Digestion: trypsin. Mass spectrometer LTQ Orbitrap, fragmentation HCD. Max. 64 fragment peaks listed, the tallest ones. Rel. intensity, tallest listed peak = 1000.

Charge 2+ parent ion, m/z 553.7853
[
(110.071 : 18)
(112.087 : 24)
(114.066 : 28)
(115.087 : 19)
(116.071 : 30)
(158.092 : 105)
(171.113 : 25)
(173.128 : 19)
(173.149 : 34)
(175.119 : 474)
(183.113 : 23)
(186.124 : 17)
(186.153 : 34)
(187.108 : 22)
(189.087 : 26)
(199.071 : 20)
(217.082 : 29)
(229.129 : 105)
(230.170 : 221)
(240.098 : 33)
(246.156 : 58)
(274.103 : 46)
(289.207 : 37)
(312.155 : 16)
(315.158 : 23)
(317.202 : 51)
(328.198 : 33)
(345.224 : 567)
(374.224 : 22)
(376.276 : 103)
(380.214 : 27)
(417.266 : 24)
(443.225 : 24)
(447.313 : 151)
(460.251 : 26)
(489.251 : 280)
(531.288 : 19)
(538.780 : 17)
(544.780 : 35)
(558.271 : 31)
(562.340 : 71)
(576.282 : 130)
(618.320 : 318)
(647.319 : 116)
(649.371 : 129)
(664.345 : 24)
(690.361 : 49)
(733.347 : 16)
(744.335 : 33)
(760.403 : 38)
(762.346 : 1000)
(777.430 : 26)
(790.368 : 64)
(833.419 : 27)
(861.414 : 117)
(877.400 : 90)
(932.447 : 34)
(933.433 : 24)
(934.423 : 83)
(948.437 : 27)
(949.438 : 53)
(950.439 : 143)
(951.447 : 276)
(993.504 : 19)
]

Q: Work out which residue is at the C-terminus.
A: Residue: arginine (R).

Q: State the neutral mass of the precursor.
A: Take the m/z, subtract 1.00728, multiply what remains by 2, and you get 1105.556 Da.

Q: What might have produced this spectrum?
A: (tmt)-SGDSADVAR - secure

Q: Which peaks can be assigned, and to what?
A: 175.119 (y1), 246.156 (y2), 345.224 (y3), 460.251 (y4), 531.288 (y5), 618.320 (y6), 733.347 (y7), 790.368 (y8), 317.202 (b1), 374.224 (b2), 489.251 (b3), 576.282 (b4), 647.319 (b5), 762.346 (b6), 861.414 (b7), 932.447 (b8), 158.092 (y1-NH3), 229.129 (y2-NH3), 328.198 (y3-NH3), 443.225 (y4-NH3), 558.271 (b4-H2O), 744.335 (b6-H2O), 289.207 (a1), 833.419 (a7), 544.780 (precursor-H2O^2), 171.113 (int VA), 274.103 (int DSA), 112.087 (Imm-R-NH3), 230.170 (whole tag)

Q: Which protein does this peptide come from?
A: Dynamin-binding protein (DNMBP, Q6XZF7, Homo sapiens), residues 1446 to 1454.